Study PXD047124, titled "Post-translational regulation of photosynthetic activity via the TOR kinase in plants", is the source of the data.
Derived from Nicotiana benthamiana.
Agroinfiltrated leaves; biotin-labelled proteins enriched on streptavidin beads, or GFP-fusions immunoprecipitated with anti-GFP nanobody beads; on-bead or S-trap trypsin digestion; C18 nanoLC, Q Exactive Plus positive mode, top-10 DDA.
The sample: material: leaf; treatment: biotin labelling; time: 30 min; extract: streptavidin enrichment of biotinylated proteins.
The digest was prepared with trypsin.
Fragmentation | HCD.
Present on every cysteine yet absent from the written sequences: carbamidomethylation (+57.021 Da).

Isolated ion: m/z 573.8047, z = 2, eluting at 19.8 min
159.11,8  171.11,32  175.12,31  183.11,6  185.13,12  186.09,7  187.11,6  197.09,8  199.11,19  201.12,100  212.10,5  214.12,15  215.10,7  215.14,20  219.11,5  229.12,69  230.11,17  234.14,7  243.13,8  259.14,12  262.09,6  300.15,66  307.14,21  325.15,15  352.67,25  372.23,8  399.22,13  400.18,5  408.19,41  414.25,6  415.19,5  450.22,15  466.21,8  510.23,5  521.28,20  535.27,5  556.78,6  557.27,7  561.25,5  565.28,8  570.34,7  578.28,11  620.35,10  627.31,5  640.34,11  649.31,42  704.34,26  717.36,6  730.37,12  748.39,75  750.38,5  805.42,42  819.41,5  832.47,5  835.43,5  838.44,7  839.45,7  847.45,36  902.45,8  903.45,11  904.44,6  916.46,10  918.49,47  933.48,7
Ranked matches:
1. DIAVVAQSESK [confident, 99%]
Precursor error: +1.8 ppm | Backbone bonds with an ion: 7 of 10 | Precursor neutral mass: 1145.595 Da
Matched peaks: [(201.12, "a2"), (748.39, "y7"), (229.12, "b2"), (300.15, "b3"), (918.49, "y9"), (649.31, "y6"), (847.45, "y8"), (171.11, "int(AV)"), (450.22, "y4"), (399.22, "b4"), (185.13, "int(IA)"), (730.37, "y7-H2O"), (578.28, "y5"), (234.14, "y2"), (561.25, "y5-NH3")]